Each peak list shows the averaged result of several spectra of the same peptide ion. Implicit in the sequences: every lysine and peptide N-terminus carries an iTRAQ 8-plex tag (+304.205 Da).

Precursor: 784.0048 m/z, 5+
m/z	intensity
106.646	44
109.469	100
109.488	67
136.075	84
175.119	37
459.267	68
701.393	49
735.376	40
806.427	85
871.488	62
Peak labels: 175.119 -> y1 +R; 459.267 -> y4 +GQV; 701.393 -> y6 +EI; 871.488 -> y8 +GL; 735.376 -> b4; 806.427 -> b5 +A; 136.075 -> Imm-Y
Proposed peptides: {"QSQSAPLTVEEQIMTIYTGTNGYLDGLEIGQVR": "uncertain, 60%"}

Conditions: The sample was prepared from Arabidopsis thaliana. MS2 fragmentation method: HCD.